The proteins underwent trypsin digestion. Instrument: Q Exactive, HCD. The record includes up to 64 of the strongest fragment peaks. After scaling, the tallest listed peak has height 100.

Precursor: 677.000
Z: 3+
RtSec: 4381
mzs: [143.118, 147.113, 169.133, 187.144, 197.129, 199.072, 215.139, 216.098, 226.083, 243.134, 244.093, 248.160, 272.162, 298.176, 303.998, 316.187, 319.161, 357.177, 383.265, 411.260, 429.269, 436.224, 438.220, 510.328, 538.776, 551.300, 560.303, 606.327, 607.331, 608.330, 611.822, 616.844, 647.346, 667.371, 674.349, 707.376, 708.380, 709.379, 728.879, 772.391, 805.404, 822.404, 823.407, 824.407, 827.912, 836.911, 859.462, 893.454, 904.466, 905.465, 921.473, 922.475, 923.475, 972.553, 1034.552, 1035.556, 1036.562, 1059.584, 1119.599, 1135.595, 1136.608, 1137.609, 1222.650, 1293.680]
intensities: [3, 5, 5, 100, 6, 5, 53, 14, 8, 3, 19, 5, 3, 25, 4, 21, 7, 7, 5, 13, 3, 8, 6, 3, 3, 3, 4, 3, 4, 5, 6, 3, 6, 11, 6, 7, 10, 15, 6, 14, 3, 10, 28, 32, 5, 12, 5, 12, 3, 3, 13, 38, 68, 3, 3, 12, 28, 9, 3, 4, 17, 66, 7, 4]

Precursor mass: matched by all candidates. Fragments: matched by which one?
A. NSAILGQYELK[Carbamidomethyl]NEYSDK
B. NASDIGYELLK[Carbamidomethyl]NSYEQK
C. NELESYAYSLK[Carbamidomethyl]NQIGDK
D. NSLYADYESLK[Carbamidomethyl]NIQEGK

Answer C: NELESYAYSLK[Carbamidomethyl]NQIGDK. b and y ion matches: 2 for A, 2 for B, 17 for C and 1 for D.

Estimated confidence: very likely
Interpreted peaks: 147.113 y1 | 216.098 a2 | 226.083 b2-H2O | 244.093 b2 | 319.161 y3 | 357.177 b3 | 560.303 y5 | 611.822 y10++ | 647.346 y11++ | 674.349 y6 | 728.879 y12++ | 772.391 y13++ | 827.912 y14-H2O++ | 836.911 y14++ | 859.462 y7 | 893.454 y15++ | 972.553 y8 | 1059.584 y9 | 1222.650 y10 | 1293.680 y11